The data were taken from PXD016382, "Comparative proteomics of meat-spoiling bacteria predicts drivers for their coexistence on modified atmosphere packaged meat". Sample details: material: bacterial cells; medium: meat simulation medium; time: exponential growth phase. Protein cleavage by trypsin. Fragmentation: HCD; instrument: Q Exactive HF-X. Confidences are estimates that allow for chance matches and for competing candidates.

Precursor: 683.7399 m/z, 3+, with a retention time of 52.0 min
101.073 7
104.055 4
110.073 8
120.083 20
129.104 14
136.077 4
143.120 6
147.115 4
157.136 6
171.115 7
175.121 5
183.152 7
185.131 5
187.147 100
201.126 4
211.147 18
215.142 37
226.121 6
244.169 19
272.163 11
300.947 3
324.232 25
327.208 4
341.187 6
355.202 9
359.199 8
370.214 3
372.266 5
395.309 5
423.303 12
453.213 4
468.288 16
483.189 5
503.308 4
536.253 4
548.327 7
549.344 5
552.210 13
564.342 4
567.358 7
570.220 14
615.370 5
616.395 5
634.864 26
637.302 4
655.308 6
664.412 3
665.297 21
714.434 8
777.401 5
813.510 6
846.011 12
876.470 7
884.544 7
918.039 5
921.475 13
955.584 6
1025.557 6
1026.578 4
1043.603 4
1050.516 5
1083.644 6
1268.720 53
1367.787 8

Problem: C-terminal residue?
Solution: Lysine, written K.

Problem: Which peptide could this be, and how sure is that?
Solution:
  TLGSPLIVPQGQEIIMKPK, 99%

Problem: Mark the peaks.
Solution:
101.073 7 imm. Q
104.055 4 imm. M
110.073 8 unknown
120.083 20 unknown
129.104 14 y1-H2O
136.077 4 unknown
143.120 6 internal LG-CO
147.115 4 y1
157.136 6 unknown
171.115 7 internal LG
175.121 5 unknown
183.152 7 internal PL-CO
185.131 5 unknown
187.147 100 a2
201.126 4 unknown
211.147 18 internal PL
215.142 37 b2
226.121 6 internal PQ
244.169 19 y2
272.163 11 b3
300.947 3 unknown
324.232 25 internal PLI
327.208 4 unknown
341.187 6 b4-H2O
355.202 9 internal LGSP
359.199 8 b4
370.214 3 unknown
372.266 5 y3
395.309 5 unknown
423.303 12 internal PLIV
453.213 4 unknown
468.288 16 unknown
483.189 5 unknown
503.308 4 y4
536.253 4 unknown
548.327 7 unknown
549.344 5 unknown
552.210 13 unknown
564.342 4 unknown
567.358 7 unknown
570.220 14 unknown
615.370 5 unknown
616.395 5 y5
634.864 26 y11++
637.302 4 unknown
655.308 6 unknown
664.412 3 b7-H2O
665.297 21 unknown
714.434 8 unknown
777.401 5 unknown
813.510 6 unknown
846.011 12 y15++
876.470 7 unknown
884.544 7 unknown
918.039 5 y17++
921.475 13 unknown
955.584 6 unknown
1025.557 6 unknown
1026.578 4 y9-NH3
1043.603 4 y9
1050.516 5 unknown
1083.644 6 unknown
1268.720 53 y11
1367.787 8 y12

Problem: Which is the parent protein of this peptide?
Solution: NAD kinase (nadK, A0AB35FXK2, Leuconostoc gelidum), residues 193 to 211 (other genes whose proteins hold it: 1).

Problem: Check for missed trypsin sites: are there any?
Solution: No missed sites.

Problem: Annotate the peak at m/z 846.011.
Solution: mz=846.011; ion=y15++; description=the last 15 residues (PLIVPQGQEIIMKPK), charge 2+

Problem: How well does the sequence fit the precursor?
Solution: The computed m/z is 683.7307; the error is therefore +13.4 ppm.